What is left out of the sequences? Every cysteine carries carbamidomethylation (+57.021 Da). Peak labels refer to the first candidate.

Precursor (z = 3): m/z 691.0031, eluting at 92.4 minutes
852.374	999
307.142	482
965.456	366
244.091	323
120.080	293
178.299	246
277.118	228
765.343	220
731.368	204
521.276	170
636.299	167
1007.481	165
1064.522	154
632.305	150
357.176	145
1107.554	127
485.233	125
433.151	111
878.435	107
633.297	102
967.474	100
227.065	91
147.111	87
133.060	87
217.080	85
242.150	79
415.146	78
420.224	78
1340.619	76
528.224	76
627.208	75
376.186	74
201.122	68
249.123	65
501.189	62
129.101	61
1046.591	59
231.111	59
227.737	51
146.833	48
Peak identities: 147.11 y1 +K | 307.14 y2 +C | 420.22 y3 +I | 521.28 y4 +T | 636.30 y5 +D | 765.34 y6 +E | 852.37 y7 +S | 965.46 y8 +I | 1064.52 y9 +V | 1340.62 y11 +FE | 244.09 b2 +DQ | 357.18 b3 +L | 485.23 b4 +Q | 632.31 b5 +F | 731.37 b6 +V | 878.44 b7 +F | 1007.48 b8 +E | 129.10 y1-H2O | 227.07 b2-NH3 | 201.12 IS internal | 217.08 SE internal | 242.15 QL internal | 249.12 FE-CO internal | 277.12 FE internal | 376.19 VFE internal | 433.15 SEDT internal | 120.08 immonium F
Plausible peptides:
#1 DQLQFVFEVISEDTICK: near certain
Modified residues: only the fixed ones; Calculated monoisotopic mass: 2069.9980 Da; Precursor mass error: -5.1 ppm; Intensity explained: 82%; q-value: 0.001; Organism: Methanococcus maripaludis; Observed mass: 2069.987 Da; Stretches of unproven order: D1-Q2

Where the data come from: Sample from Methanococcus maripaludis. Sample details: material: Strep-Tactin affinity-purified protein complexes. The proteins were cleaved with trypsin. For these measurements the instrument was Orbitrap Fusion Lumos.